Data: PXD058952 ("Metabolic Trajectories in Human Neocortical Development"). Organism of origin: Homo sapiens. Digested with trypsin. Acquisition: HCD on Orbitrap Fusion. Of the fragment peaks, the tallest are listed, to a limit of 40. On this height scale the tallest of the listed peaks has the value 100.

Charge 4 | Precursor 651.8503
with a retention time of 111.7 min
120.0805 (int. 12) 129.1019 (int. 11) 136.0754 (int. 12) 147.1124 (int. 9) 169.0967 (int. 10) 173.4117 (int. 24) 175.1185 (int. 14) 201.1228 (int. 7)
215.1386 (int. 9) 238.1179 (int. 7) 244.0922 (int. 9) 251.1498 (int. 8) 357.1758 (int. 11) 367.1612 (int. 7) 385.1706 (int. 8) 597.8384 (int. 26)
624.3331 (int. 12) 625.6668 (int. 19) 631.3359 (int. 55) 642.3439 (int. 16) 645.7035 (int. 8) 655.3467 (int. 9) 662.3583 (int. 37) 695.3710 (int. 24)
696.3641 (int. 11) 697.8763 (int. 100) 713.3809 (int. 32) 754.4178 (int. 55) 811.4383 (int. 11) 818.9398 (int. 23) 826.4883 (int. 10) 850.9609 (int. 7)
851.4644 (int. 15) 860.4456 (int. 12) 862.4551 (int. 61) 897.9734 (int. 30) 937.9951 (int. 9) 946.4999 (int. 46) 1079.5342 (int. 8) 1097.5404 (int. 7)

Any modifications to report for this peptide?
No, none to report.

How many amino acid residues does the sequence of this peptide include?
Peptide length = 24 residues.

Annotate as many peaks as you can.
175.1185: y1 +R, 597.8384: y10(2+), 662.3583: y11(2+) +E, 697.8763: y12(2+) +A, 754.4178: y13(2+) +I, 818.9398: y14(2+) +E, 862.4551: y15(2+) +S, 897.9734: y16(2+) +A, 946.4999: y17(2+) +P, 631.3359: y17(3+), 244.0922: b2 +QD, 357.1758: b3 +L, 642.3439: b6 +LTA, 713.3809: b7 +A, 1097.5404: b11, 937.9951: y17-NH3(2+), 624.3331: b6-H2O, 695.3710: b7-H2O, 1079.5342: b11-H2O, 169.0967: internal-AP, 215.1386: internal-LT, 251.1498: internal-LH, 385.1706: internal-PASE

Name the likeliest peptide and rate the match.
QDLLTAAPASEIAEGLNLHTIRDR (99%)

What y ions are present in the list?
y1, y10, y11, y12, y13, y14, y15, y16 and y17.

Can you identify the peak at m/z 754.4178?
Ion: y13(2+). m/z: 754.4178. Corresponds to the last 13 residues (IAEGLNLHTIRDR), charge 2+.